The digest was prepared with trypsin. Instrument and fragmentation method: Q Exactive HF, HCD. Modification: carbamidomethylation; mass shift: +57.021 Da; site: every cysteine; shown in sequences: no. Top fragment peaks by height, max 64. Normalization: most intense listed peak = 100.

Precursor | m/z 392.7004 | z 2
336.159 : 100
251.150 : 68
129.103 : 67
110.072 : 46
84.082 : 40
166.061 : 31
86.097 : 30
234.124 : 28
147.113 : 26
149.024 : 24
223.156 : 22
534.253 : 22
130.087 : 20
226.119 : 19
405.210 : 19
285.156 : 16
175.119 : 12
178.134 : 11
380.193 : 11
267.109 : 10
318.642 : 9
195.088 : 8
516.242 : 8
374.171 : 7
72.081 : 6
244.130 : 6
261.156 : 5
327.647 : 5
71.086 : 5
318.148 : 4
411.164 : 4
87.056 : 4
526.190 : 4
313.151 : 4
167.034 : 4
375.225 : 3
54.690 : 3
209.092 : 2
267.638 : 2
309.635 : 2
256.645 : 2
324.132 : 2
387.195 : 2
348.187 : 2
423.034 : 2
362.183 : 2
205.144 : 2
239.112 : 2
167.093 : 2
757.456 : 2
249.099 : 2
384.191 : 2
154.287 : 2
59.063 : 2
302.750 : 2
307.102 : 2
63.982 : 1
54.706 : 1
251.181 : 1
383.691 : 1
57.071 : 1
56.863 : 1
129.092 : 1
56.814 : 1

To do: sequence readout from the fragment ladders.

The precursor has m/z 392.7004 and charge 2+, which gives a neutral mass of 783.386 Da.

y series, C-terminal end first, starting from the mass of water plus a proton (19.018):
y1 147.113: +128.095 = K
y2 261.156: +114.043 = N
y3 348.187: +87.031 = S
y4 405.210: +57.023 = G
y5 534.253: +129.043 = E
MH+ - last y ion: 250.14 = a gap that may be H + L/I (this step gives no order)

Reading from the N-terminal end, the b series starts at a proton (1.007):
b2 251.150: +250.143 = a gap that may be H + L/I (this step gives no order)
b3 380.193: +129.043 = E

Partial sequence: [gap 250.143]EGSNK.

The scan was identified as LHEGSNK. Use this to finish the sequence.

250.143 Da is LH, whose residues add up to 250.143.
Whole peptide: calculated 783.388 Da, measured 783.386.

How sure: 0.99
Fragment assignments: {"84.082": "immonium K-NH3", "86.097": "immonium L/I", "87.056": "immonium N", "110.072": "immonium H", "129.103": "y1-H2O", "130.087": "y1-NH3", "147.113": "y1", "223.156": "a2", "239.112": "HE-CO internal", "244.130": "y2-NH3", "249.099": "HE-H2O internal", "251.150": "b2", "261.156": "y2", "267.109": "HE internal", "324.132": "HEG internal", "327.647": "y6-NH3++", "336.159": "y6++", "348.187": "y3", "362.183": "b3-H2O", "380.193": "b3", "384.191": "precursor-NH3++", "387.195": "y4-H2O", "405.210": "y4", "411.164": "HEGS internal", "516.242": "y5-H2O", "534.253": "y5"}